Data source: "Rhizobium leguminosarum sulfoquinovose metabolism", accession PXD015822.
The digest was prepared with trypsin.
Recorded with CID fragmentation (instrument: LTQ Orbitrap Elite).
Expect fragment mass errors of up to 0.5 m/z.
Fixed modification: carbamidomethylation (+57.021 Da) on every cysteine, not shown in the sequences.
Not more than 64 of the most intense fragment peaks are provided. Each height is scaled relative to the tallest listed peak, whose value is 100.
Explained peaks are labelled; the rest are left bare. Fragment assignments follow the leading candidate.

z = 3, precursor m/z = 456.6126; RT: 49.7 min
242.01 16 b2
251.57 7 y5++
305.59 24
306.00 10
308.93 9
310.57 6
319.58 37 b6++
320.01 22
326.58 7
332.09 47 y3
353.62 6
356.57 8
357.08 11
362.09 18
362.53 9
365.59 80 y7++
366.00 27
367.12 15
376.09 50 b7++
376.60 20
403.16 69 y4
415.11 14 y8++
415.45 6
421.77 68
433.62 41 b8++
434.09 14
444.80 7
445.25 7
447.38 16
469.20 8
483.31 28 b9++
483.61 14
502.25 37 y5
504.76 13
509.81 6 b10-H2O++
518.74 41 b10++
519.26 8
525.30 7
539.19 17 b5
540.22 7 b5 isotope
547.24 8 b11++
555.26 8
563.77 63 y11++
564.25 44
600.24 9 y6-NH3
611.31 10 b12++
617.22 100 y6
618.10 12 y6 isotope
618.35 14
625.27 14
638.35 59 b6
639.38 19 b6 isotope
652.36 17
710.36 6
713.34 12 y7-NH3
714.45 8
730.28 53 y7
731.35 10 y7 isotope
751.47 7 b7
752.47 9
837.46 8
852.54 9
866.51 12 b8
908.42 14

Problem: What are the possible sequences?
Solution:
* IKPSLVLDVAGQK | high, 99%

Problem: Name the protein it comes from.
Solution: LysM peptidoglycan-binding domain-containing protein (GR204_28285, A0A6P0BD65, Rhizobium leguminosarum), residues 160 to 172; it is shared, with other genes numbering 1.

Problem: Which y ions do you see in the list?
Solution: y3, y4, y5, y6, y7, y8 and y11.

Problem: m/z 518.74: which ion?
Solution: Peak m/z 518.74 -> b10++: the first 10 residues (IKPSLVLDVA), charge 2+.